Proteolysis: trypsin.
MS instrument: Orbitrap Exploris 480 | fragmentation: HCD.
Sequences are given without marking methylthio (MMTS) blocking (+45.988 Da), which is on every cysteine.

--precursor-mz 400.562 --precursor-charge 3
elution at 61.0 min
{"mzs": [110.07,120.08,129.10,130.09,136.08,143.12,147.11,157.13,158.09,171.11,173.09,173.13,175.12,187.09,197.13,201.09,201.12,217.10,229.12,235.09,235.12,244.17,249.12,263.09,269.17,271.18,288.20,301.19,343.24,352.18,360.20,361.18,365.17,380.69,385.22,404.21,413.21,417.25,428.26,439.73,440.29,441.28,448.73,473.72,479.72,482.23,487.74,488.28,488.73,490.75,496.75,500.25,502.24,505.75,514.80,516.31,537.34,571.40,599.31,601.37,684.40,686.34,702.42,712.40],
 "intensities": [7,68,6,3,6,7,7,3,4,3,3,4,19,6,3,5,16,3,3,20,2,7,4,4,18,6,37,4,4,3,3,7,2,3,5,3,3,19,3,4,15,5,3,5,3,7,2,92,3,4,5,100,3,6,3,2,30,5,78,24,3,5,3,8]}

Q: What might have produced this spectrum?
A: RVEDVIAELR
Confidence: almost certain

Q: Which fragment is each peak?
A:
mz,ion
120.08,b2-NH3 2+
158.09,y1-NH3
173.09,AE-CO internal
175.12,y1
201.09,AE internal
201.12,VE-CO internal
229.12,VE internal
271.18,y2-NH3
288.20,y2
385.22,b3
417.25,y3
482.23,b4-H2O
488.28,y4
500.25,b4
599.31,b5
601.37,y5
684.40,a6
712.40,b6

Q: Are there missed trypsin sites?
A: Yes: after R1 (1 in all).

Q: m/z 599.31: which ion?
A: That peak, m/z 599.31, is b5: the first 5 residues (RVEDV), charge 1+.